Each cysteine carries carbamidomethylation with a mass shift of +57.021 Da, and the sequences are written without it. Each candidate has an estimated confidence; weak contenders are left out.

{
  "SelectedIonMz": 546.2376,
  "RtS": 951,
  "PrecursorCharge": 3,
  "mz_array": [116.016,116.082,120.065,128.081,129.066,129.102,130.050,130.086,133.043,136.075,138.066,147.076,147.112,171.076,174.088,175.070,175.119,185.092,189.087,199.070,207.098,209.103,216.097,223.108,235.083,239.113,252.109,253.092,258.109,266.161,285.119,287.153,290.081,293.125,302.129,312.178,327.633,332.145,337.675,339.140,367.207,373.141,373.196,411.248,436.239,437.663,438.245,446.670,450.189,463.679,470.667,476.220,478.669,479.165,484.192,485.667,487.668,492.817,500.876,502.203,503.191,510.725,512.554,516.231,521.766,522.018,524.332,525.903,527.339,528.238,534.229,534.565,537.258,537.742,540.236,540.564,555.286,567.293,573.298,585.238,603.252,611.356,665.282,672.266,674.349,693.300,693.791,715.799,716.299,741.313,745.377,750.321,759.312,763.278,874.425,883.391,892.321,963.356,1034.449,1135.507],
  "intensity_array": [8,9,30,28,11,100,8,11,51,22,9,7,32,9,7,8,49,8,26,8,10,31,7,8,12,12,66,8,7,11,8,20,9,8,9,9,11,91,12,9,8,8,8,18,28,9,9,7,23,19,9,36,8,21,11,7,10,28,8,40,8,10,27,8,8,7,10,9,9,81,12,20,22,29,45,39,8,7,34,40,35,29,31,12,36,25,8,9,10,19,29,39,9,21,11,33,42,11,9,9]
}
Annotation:
* 120.065 = y1
* 133.043 = immonium C(cam)
* 136.075 = immonium Y
* 189.087 = y2-H2O
* 207.098 = y2
* 235.083 = b2-NH3
* 239.113 = internal TH
* 252.109 = b2
* 266.161 = internal HK
* 287.153 = y5^2
* 290.081 = internal CE
* 293.125 = b5-H2O^2
* 302.129 = b5^2
* 337.675 = y6^2
* 339.140 = b3
* 367.207 = internal THK
* 373.141 = b6-H2O^2
* 373.196 = y7^2
* 436.239 = y4
* 437.663 = b7-H2O^2
* 438.245 = internal ATHK
* 446.670 = b7^2
* 484.192 = b4-H2O
* 502.203 = b4
* 540.236 = p-H2O^3
* 540.564 = p-NH3^3
* 555.286 = y5-H2O
* 573.298 = y5
* 585.238 = b5-H2O
* 603.252 = b5
* 665.282 = b11^2
* 674.349 = y6
* 693.300 = y12^2
* 715.799 = b12^2
* 716.299 = b12^2+i
* 741.313 = y13-H2O^2
* 745.377 = y7
* 750.321 = y13^2
* 759.312 = b13^2
* 763.278 = b6
* 874.425 = y8
* 892.321 = b7
* 963.356 = b8
* 1034.449 = y9
* 1135.507 = y10
Likeliest peptide: HNSYTCEATHKTST - almost certain, 99%
PTMs: only the fixed ones
Elemental formula: C66H101N21O26S
Calculated monoisotopic mass: 1635.6947 Da
Matched intensity: 48%
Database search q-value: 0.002

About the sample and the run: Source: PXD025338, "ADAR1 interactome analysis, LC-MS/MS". The sample is from Homo sapiens. Proteins were cut into peptides with trypsin. Mass spectrometer Q Exactive, fragmentation HCD.